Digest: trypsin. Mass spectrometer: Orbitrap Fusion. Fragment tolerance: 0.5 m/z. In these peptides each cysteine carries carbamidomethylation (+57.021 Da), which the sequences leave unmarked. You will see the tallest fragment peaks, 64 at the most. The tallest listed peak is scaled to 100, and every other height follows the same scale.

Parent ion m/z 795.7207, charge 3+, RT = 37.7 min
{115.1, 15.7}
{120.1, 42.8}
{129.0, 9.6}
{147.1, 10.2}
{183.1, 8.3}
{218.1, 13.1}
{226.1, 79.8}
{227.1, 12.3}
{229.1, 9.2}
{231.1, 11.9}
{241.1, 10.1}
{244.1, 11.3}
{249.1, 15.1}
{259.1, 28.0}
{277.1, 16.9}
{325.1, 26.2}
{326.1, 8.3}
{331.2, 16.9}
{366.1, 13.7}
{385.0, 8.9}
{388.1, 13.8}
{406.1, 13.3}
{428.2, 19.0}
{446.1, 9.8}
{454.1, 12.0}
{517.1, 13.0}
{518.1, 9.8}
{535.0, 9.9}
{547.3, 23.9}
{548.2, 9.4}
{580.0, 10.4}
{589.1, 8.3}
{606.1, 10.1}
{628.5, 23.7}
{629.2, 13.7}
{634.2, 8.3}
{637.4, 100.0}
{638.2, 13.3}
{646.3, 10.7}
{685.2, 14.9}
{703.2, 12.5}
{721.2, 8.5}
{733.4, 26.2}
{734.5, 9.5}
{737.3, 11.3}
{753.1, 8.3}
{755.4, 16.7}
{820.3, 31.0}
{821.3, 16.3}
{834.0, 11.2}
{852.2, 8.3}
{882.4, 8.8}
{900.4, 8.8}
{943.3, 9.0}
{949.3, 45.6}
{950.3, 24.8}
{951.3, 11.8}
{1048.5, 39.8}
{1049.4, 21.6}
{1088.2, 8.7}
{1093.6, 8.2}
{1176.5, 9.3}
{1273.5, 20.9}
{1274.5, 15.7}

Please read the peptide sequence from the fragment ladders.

A precursor at m/z 795.7207 with charge 3+ means a neutral mass of 2384.140 Da.

y series from the C-terminal end, starting value H2O + H+ (19.018):
y1 147.1: +128.1 = K/Q
y2 218.1: +71.0 = A
y3 331.2: +113.1 = L/I
y4 446.1: +114.9 = D
y5 547.3: +101.2 = T
y6 646.3: +99.0 = V
y7 733.4: +87.1 = S
y8 820.3: +86.9 = S
y9 949.3: +129.0 = E
y10 1048.5: +99.2 = V
y11 1176.5: +128.0 = K/Q
y12 1273.5: +97.0 = P
Intact peptide (MH+) less the final y ion: 1111.6 = a stretch that the mass alone does not identify

b series, N-terminal residue first, counted from a proton (1.007):
b2 277.1: +276.1 = tentatively E + F, or E + M(+15.99), or L/I + Y, order unknown
b3 406.1: +129.0 = E
b4 535.0: +128.9 = E
b5 634.2: +99.2 = V
b6 721.2: +87.0 = S
b7 852.2: +131.0 = M

Joining the ladders at b 852.2 and y 1273.5: 260.5 = tentatively E + M, or F + L/I, or L/I + M(+15.99), or P + Y, order unknown

From these steps alone: <276.1>EEVSM<260.5>P(K/Q)VESSVTDLA(K/Q). Each L may be isoleucine.

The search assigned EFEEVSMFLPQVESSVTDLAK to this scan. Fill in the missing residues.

EF weighs 276.111, for the gap of 276.1.
FL weighs 260.152, for the gap of 260.5.
Total: 2384.146 Da calculated, 2384.140 Da from the precursor.

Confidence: very strong, 99%
Fragment assignments: y1 (147.1), y2 (218.1), y3 (331.2), y4 (446.1), y5 (547.3), y6 (646.3), y7 (733.4), y8 (820.3), y9 (949.3), y10 (1048.5), y11 (1176.5), y12 (1273.5), y12^2 (637.4), b2 (277.1), b3 (406.1), b4 (535.0), b5 (634.2), b6 (721.2), b7 (852.2), y1-H2O (129.0), y4-H2O (428.2), y6-NH3 (629.2), b2-H2O (259.1), b3-H2O (388.1), b4-H2O (517.1), b6-H2O (703.2), a2 (249.1), imm F (120.1), y5+i (548.2), y7+i (734.5), y8+i (821.3), y9+i (950.3), y10+i (1049.4), y12+i (1274.5)